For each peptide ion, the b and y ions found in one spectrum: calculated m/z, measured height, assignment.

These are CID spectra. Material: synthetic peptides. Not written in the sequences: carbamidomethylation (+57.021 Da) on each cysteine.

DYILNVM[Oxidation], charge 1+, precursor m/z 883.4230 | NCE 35
265.122 / 3 = y2; 279.098 / 2 = b2; 379.165 / 12 = y3
392.182 / 6 = b3; 492.249 / 21 = y4; 505.266 / 6 = b4
605.333 / 14 = y5; 619.309 / 14 = b5; 718.377 / 100 = b6

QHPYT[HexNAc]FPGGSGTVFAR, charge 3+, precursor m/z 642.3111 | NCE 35
246.156 / 5 = y2; 246.650 / 1 = y4^2; 263.624 / 1 = b4^2
266.125 / 2 = b2; 363.178 / 1 = b3; 369.201 / 2 = y7^2
393.224 / 23 = y3; 397.711 / 4 = y8^2; 415.688 / 2 = b5^2
426.222 / 3 = y9^2; 474.749 / 100 = y10^2; 489.222 / 13 = b6^2
492.293 / 13 = y4; 526.241 / 2 = b4; 537.748 / 5 = b7^2
548.283 / 13 = y11^2; 566.259 / 18 = b8^2; 593.341 / 21 = y5
594.770 / 13 = b9^2; 650.362 / 23 = y6; 666.796 / 4 = b11^2
700.346 / 3 = y12^2; 717.320 / 6 = b12^2; 737.394 / 17 = y7
766.854 / 9 = b13^2; 781.878 / 3 = y13^2; 794.416 / 9 = y8
830.368 / 9 = b5; 840.389 / 4 = b14^2; 851.437 / 15 = y9
898.934 / 1 = y15^2; 948.490 / 21 = y10; 977.436 / 13 = b6
1074.489 / 3 = b7; 1095.558 / 2 = y11; 1131.510 / 1 = b8

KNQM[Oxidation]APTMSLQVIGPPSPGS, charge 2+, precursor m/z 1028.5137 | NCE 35
347.156 / 3 = y4; 444.209 / 3 = y5; 518.239 / 1 = b4
541.262 / 30 = y6; 589.276 / 4 = b5; 598.283 / 41 = y7
623.800 / 1 = b11^2; 673.334 / 1 = b12^2; 686.329 / 2 = b6
711.367 / 17 = y8; 729.876 / 1 = b13^2; 758.387 / 2 = b14^2
787.377 / 3 = b7; 806.913 / 3 = b15^2; 810.436 / 10 = y9
855.439 / 31 = b16^2; 898.955 / 11 = b17^2; 918.417 / 50 = b8
938.494 / 9 = y10; 947.482 / 5 = b18^2; 975.992 / 100 = b19^2
1005.449 / 7 = b9; 1051.578 / 2 = y11; 1118.533 / 7 = b10
1138.610 / 4 = y12; 1246.592 / 8 = b11; 1269.651 / 2 = y13
1345.660 / 39 = b12; 1370.698 / 3 = y14; 1458.744 / 81 = b13
1467.751 / 9 = y15; 1515.766 / 29 = b14; 1538.788 / 2 = y16
1685.824 / 1 = y17; 1709.871 / 7 = b16; 1796.903 / 3 = b17

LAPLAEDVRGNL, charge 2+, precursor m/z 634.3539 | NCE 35
459.267 / 2 = y4; 466.302 / 2 = b5; 542.293 / 100 = y10^2
558.336 / 2 = y5; 568.807 / 4 = b11^2; 577.812 / 2 = y11^2
595.345 / 2 = b6; 673.363 / 3 = y6; 802.405 / 5 = y7
809.440 / 2 = b8; 873.442 / 6 = y8; 965.541 / 3 = b9
1022.563 / 5 = b10; 1083.579 / 2 = y10

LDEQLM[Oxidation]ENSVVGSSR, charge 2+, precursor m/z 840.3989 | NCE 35
262.151 / 3 = y2; 346.190 / 3 = y7^2; 349.183 / 10 = y3
406.204 / 88 = y4; 467.733 / 2 = y9^2; 486.219 / 15 = b4
505.273 / 100 = y5; 541.251 / 2 = y10^2; 597.793 / 2 = y11^2
599.304 / 19 = b5; 604.341 / 27 = y6; 661.822 / 10 = y12^2
691.373 / 37 = y7; 726.343 / 25 = y13^2; 746.339 / 20 = b6
783.857 / 39 = y14^2; 805.416 / 39 = y8; 875.382 / 14 = b7
934.459 / 46 = y9; 989.424 / 10 = b8; 1076.456 / 14 = b9
1081.494 / 59 = y10; 1175.525 / 29 = b10; 1194.578 / 25 = y11
1274.593 / 59 = b11; 1322.637 / 7 = y12; 1331.615 / 10 = b12
1418.647 / 5 = b13; 1451.679 / 5 = y13; 1505.679 / 5 = b14

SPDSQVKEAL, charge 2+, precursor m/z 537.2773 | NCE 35
185.092 / 6 = b2; 203.139 / 10 = y2; 300.119 / 16 = b3
332.182 / 3 = y3; 387.151 / 8 = b4; 387.721 / 2 = y7^2
436.211 / 16 = b8^2; 445.235 / 4 = y8^2; 460.277 / 42 = y4
471.730 / 100 = b9^2; 493.761 / 34 = y9^2; 515.210 / 24 = b5
559.345 / 29 = y5; 614.278 / 42 = b6; 687.404 / 12 = y6
742.373 / 11 = b7; 774.436 / 20 = y7; 871.416 / 25 = b8
889.463 / 17 = y8; 942.453 / 42 = b9

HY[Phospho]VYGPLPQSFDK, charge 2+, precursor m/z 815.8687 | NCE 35
262.140 / 2 = y2; 361.179 / 2 = y6^2; 381.096 / 47 = b2
399.155 / 1 = b6^2; 409.208 / 5 = y3; 417.721 / 2 = y7^2
455.697 / 2 = b7^2; 466.248 / 1 = y8^2; 480.164 / 25 = b3
496.240 / 17 = y4; 568.252 / 1 = b9^2; 576.290 / 6 = y10^2
611.768 / 4 = b10^2; 624.299 / 4 = y5; 625.824 / 3 = y11^2
643.228 / 34 = b4; 685.302 / 10 = b11^2; 700.249 / 25 = b5
721.352 / 100 = y6; 747.339 / 10 = y12^2; 797.302 / 12 = b6
834.436 / 3 = y7; 910.386 / 92 = b7; 931.488 / 26 = y8
988.510 / 58 = y9; 1007.439 / 3 = b8; 1135.497 / 19 = b9
1151.573 / 41 = y10; 1222.529 / 12 = b10; 1250.642 / 45 = y11
1369.598 / 4 = b11; 1484.625 / 12 = b12; 1493.671 / 19 = y12

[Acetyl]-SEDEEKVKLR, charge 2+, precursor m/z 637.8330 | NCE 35
259.092 / 6 = b2; 288.203 / 22 = y2; 322.234 / 6 = y5^2
374.119 / 26 = b3; 380.653 / 1 = b6^2; 386.756 / 12 = y6^2
416.298 / 100 = y3; 430.188 / 2 = b7^2; 451.277 / 25 = y7^2
494.235 / 2 = b8^2; 503.162 / 17 = b4; 508.790 / 65 = y8^2
515.366 / 67 = y4; 550.777 / 6 = b9^2; 573.312 / 39 = y9^2
643.461 / 40 = y5; 760.300 / 6 = b6; 772.504 / 49 = y6
859.368 / 41 = b7; 901.547 / 17 = y7; 987.463 / 5 = b8
1016.573 / 14 = y8; 1100.547 / 11 = b9; 1145.616 / 3 = y9

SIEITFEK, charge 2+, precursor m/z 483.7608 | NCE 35
201.123 / 26 = b2; 276.155 / 1 = y2; 330.166 / 9 = b3
383.703 / 3 = y6^2; 423.224 / 5 = y3; 440.245 / 1 = y7^2
443.250 / 5 = b4; 524.271 / 12 = y4; 544.298 / 3 = b5
637.356 / 19 = y5; 766.398 / 100 = y6; 820.409 / 2 = b7

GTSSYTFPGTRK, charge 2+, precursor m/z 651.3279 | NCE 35
303.214 / 2 = y2; 333.140 / 2 = b4; 404.262 / 2 = y3
461.283 / 8 = y4; 485.261 / 5 = y8^2; 496.204 / 2 = b5
528.777 / 12 = y9^2; 558.336 / 100 = y5; 572.293 / 30 = y10^2
578.275 / 1 = b11^2; 597.251 / 3 = b6; 622.817 / 4 = y11^2
705.404 / 36 = y6; 744.320 / 5 = b7; 806.452 / 54 = y7
841.373 / 1 = b8; 969.515 / 13 = y8; 1056.547 / 5 = y9
1143.579 / 4 = y10; 1155.543 / 3 = b11

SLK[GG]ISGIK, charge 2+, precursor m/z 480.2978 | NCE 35
147.113 / 9 = y1; 201.123 / 16 = b2; 259.171 / 2 = y5^2
260.197 / 7 = y2; 317.218 / 18 = y3; 322.192 / 1 = b5^2
380.240 / 77 = y6^2; 404.250 / 51 = y4; 407.245 / 26 = b7^2
436.782 / 14 = y7^2; 443.261 / 77 = b3; 517.334 / 90 = y5
556.345 / 25 = b4; 643.377 / 11 = b5; 700.399 / 14 = b6
759.472 / 72 = y6; 813.483 / 100 = b7